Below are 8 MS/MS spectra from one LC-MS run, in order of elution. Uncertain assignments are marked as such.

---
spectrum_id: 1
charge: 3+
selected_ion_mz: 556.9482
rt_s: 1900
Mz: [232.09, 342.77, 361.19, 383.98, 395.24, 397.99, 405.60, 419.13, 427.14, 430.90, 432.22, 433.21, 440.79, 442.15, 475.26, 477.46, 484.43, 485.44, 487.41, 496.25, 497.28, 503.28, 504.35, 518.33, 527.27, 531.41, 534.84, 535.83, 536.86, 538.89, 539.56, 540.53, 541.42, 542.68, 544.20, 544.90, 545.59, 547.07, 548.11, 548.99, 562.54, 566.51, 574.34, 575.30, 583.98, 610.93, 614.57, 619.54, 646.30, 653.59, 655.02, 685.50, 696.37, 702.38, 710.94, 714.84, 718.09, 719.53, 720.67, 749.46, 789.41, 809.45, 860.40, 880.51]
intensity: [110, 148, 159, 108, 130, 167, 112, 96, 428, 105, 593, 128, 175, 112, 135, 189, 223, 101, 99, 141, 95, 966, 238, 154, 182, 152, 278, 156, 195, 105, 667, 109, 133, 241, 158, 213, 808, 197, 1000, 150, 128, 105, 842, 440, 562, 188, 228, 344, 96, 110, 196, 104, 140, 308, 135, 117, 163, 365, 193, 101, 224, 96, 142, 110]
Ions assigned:
* 232.09 = y2
* 361.19 = y3
* 432.22 = y4
* 503.28 = y5
* 574.34 = y6
* 702.38 = y7
* 789.41 = y8
* 395.24 = y8++
* 860.40 = y9
* 430.90 = y9++
* 487.41 = y10++
* 749.46 = y15++
* 696.37 = b6
* 809.45 = b7
* 880.51 = b8
* 440.79 = b8++
* 484.43 = b9++
* 548.11 = b10++
* 583.98 = b11++
* 619.54 = b12++
* 655.02 = b13++
* 719.53 = b14++
* 433.21 = y4 13C
* 504.35 = y5 13C
Call: [Carbamyl]-KANHAMIASQAAAEGR - fairly confident
Precursor mass error: +3.9 ppm

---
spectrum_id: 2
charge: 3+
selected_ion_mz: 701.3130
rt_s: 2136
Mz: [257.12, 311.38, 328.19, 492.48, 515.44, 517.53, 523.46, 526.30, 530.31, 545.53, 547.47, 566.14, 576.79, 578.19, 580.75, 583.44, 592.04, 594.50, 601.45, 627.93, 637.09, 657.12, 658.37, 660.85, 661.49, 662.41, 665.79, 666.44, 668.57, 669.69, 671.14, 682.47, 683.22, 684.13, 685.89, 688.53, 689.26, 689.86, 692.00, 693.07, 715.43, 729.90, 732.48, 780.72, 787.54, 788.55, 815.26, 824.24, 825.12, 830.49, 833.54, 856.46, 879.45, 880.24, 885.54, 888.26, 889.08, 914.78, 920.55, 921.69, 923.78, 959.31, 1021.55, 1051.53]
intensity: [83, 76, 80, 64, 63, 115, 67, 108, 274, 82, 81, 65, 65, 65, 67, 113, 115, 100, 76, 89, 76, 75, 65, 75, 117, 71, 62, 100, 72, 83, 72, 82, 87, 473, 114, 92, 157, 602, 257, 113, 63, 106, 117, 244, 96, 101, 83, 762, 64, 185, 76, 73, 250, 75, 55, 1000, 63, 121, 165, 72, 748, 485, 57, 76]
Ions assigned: none made
Call: unassigned

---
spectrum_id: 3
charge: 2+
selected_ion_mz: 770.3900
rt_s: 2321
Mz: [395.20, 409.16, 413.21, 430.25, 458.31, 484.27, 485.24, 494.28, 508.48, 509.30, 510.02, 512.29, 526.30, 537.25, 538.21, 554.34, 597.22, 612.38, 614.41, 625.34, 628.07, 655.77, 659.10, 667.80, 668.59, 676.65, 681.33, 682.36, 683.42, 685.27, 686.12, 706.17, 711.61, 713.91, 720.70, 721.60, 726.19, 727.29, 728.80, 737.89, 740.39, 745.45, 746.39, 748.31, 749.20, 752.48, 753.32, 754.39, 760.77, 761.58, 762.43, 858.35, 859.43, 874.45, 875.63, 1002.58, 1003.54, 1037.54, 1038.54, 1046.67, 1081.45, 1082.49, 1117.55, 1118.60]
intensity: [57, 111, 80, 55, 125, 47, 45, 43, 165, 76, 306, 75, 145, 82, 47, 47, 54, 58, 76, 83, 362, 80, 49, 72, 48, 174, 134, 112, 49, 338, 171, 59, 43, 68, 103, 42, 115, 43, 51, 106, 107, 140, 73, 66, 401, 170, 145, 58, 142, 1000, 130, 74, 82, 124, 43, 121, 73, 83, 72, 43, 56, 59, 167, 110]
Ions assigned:
* 458.31 = y4
* 614.41 = y6
* 745.45 = y7
* 874.45 = y8
* 1002.58 = y9
* 1117.55 = y10
* 628.07 = y11++
* 685.27 = y12++
* 538.21 = b5
* 1082.49 = b10
* 395.20 = a4
* 761.58 = prec-H2O++
* 746.39 = y7 13C
* 875.63 = y8 13C
* 1003.54 = y9 13C
* 1118.60 = y10 13C
Call: VAN[Deamidated]HDQEMGVAIVR - fairly confident; VANHDQ[Deamidated]EMGVAIVR - doubtful
The peaks do not settle the modification site.
Precursor mass error: +9.3 ppm

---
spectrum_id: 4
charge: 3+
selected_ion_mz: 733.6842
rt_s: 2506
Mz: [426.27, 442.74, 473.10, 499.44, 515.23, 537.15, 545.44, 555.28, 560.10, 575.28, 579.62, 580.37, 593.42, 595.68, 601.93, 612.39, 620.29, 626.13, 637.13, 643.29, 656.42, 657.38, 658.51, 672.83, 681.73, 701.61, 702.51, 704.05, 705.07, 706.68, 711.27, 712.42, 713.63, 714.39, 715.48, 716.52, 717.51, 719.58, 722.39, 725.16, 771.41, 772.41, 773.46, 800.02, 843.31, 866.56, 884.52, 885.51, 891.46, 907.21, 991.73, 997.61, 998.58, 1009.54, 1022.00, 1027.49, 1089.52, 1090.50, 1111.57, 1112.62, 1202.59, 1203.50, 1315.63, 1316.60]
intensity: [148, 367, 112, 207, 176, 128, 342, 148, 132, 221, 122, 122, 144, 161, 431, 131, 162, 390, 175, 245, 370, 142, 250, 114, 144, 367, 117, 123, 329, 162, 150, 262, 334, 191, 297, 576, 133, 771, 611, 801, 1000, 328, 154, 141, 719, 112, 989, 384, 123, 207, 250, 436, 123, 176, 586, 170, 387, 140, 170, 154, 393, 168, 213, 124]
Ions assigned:
* 426.27 = y4
* 555.28 = y5
* 656.42 = y6
* 771.41 = y7
* 884.52 = y8
* 997.61 = y9
* 499.44 = y9++
* 843.31 = y15++
* 907.21 = y16++
* 643.29 = y17+++
* 681.73 = y18+++
* 515.23 = b4
* 1089.52 = b9
* 545.44 = b9++
* 1202.59 = b10
* 601.93 = b10++
* 1315.63 = b11
* 658.51 = b11++
* 991.73 = b17++
* 866.56 = y8-H2O
* 657.38 = y6 13C
* 885.51 = y8 13C
* 998.58 = y9 13C
* 1090.50 = b9 13C
* 1203.50 = b10 13C
* 1316.60 = b11 13C
Call: [Carbamyl]-NDNQSESRDLLLDTEAHAK - fairly confident
Precursor mass error: +4.9 ppm

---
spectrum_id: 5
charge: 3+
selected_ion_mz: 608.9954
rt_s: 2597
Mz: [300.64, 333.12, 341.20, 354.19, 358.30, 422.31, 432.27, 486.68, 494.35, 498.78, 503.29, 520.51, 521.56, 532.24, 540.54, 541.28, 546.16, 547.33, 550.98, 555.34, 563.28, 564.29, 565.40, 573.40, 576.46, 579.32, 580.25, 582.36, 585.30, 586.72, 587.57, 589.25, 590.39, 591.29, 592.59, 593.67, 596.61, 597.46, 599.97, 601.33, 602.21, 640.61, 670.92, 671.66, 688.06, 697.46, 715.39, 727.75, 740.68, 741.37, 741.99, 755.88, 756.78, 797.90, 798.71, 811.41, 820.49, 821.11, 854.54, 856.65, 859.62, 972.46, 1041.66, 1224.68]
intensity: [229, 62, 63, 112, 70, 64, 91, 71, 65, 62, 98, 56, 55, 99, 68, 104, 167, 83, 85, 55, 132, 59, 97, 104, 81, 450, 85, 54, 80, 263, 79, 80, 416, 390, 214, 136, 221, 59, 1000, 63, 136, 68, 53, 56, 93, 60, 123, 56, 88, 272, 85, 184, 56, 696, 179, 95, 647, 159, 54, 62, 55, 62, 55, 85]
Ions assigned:
* 333.12 = y3
* 432.27 = y4
* 503.29 = y5
* 300.64 = y6++
* 715.39 = y7
* 358.30 = y7++
* 972.46 = y10
* 486.68 = y10++
* 670.92 = y13++
* 755.88 = y15++
* 820.49 = y16++
* 555.34 = b11++
* 1224.68 = b12
* 582.36 = y6-H2O
* 688.06 = b14-H2O++
* 811.41 = y8-NH3 or y16-H2O++
Call: LAEGLRPDGSLDPAVASR via the M+1 peak - confident

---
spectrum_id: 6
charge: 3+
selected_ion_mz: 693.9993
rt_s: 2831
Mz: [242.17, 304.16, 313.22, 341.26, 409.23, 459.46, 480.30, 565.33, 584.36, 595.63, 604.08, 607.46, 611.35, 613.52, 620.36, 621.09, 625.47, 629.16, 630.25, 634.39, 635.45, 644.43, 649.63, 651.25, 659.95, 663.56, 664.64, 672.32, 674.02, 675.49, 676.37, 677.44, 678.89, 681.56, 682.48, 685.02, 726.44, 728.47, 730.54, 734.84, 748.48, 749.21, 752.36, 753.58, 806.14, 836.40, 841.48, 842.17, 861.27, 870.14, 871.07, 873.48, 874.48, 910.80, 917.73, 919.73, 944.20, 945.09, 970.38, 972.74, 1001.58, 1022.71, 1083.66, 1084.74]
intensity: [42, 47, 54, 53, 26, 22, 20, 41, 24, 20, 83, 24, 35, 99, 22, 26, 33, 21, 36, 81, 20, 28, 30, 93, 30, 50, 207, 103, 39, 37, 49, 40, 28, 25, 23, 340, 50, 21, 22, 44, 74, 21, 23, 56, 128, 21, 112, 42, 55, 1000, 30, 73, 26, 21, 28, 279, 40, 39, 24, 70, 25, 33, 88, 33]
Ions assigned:
* 409.23 = y3
* 480.30 = y4
* 611.35 = y5
* 873.48 = y7
* 1001.58 = y9
* 565.33 = y10++
* 748.48 = y14++
* 806.14 = y15++
* 841.48 = y16++
* 870.14 = y17++
* 919.73 = y18++
* 651.25 = y19+++
* 242.17 = b3
* 341.26 = b4
* 584.36 = b7
* 604.08 = b14++
* 613.52 = y18+++ or a8
* 874.48 = y7 13C
Call: AGLVGADGATHQGAFDMAYAR via the M+1 peak - confident

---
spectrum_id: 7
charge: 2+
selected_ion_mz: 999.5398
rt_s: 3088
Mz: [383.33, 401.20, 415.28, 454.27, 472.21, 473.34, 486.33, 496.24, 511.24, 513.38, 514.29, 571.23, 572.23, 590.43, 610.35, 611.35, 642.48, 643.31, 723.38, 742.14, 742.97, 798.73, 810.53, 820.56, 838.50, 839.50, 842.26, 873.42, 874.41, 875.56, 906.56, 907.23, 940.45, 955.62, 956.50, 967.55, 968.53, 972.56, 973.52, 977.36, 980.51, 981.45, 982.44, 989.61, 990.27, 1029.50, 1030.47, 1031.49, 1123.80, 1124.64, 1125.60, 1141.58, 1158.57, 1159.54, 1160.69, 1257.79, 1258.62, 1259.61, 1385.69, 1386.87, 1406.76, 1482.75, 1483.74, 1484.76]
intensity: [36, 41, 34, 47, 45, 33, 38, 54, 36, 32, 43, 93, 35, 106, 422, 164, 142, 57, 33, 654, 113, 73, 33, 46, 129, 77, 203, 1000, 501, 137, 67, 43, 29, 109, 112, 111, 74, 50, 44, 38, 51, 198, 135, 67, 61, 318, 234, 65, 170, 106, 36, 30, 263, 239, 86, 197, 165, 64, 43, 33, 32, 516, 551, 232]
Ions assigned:
* 590.43 = y5
* 873.42 = y8
* 972.56 = y9
* 1029.50 = y10
* 1158.57 = y11
* 1257.79 = y12
* 1385.69 = y13
* 1482.75 = y14
* 742.14 = y14++
* 842.26 = y16++
* 906.56 = y17++
* 401.20 = b4
* 514.29 = b5
* 611.35 = b6
* 838.50 = b8
* 967.55 = b9
* 1406.76 = b14
* 1141.58 = y11-NH3
* 383.33 = b4-H2O
* 496.24 = b5-H2O
* 820.56 = b8-H2O
* 486.33 = a5
* 810.53 = a8
* 989.61 = prec-H2O++
* 839.50 = b8 13C
* 874.41 = y8 13C
* 968.53 = b9 13C
* 1030.47 = y10 13C
* 1159.54 = y11 13C
* 1258.62 = y12 13C
* 1386.87 = y13 13C
* 1483.74 = y14 13C
Call: ALESLPKVEGVPGEVQMGR via the M+2 peak - confident

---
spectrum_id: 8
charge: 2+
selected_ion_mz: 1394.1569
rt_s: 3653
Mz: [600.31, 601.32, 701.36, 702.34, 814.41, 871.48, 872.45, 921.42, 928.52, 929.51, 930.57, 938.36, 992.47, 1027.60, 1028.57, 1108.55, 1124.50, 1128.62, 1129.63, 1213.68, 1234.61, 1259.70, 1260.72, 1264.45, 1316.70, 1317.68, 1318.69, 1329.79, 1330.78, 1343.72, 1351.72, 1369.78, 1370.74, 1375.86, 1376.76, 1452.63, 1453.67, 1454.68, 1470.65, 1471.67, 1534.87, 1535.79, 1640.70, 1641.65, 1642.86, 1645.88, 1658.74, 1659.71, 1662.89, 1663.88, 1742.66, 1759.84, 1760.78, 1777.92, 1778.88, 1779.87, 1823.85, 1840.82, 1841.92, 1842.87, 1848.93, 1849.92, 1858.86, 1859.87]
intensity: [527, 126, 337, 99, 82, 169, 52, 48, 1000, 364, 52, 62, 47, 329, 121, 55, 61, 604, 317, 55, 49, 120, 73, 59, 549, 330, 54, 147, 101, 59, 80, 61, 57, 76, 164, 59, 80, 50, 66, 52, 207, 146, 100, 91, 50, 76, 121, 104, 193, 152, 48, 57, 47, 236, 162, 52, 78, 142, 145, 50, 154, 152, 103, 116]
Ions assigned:
* 600.31 = y5
* 701.36 = y6
* 814.41 = y7
* 871.48 = y8
* 928.52 = y9
* 1027.60 = y10
* 1128.62 = y11
* 1259.70 = y12
* 1316.70 = y13
* 1534.87 = y15
* 1662.89 = y16
* 1777.92 = y17
* 1848.93 = y18
* 1213.68 = y23++
* 938.36 = b8
* 1124.50 = b10
* 1470.65 = b13
* 1658.74 = b15
* 1858.86 = b17
* 1369.78 = y14-H2O
* 1645.88 = y16-NH3
* 921.42 = b8-NH3
* 992.47 = b9-NH3
* 1234.61 = b11-H2O
* 1452.63 = b13-H2O
* 1453.67 = b13-NH3
* 1640.70 = b15-H2O
* 1742.66 = b16-NH3
* 1840.82 = b17-H2O
* 601.32 = y5 13C
* 702.34 = y6 13C
* 872.45 = y8 13C
* 929.51 = y9 13C
* 1028.57 = y10 13C
* 1129.63 = y11 13C
* 1260.72 = y12 13C
* 1317.68 = y13 13C
* 1454.68 = b13-NH3 13C
* 1471.67 = b13 13C
* 1535.79 = y15 13C
* 1641.65 = b15-H2O 13C
* 1659.71 = b15 13C
* 1663.88 = y16 13C
* 1778.88 = y17 13C
* 1841.92 = b17-H2O 13C
* 1849.92 = y18 13C
* 1859.87 = b17 13C
Call: MQTQATNYADQFAGMTVGGLTPAQER via the M+1 peak - confident

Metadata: Organism(s): Acidithiobacillus caldus. Reference proteome of the acidophilic sulfur-oxidising bacterium Acidithiobacillus caldus grown axenically in continuous culture, part of a biomining project studying planktonic and biofilm cells of single and mixed acidophile cultures on chalcopyrite. Acetone-precipitated proteins dissolved in urea/thiourea, reduced with DTT, alkylated with iodoacetamide, digested with LysC then trypsin, desalted on STAGE tips; nano-LC with a 180 min gradient, Orbitrap MS/MS, positive mode, data-dependent acquisition. Sample details: strain: DSM 8584; genome: GCF_000175575.2; setting: axenic continuous culture, 38 °C; medium: Mackintosh basal salt medium with 5 mM potassium tetrathionate, pH 2.0. Proteolysis: trypsin. These are CID spectra acquired on LTQ Orbitrap Elite. Fragment masses are of low resolution, good to about 0.5 m/z.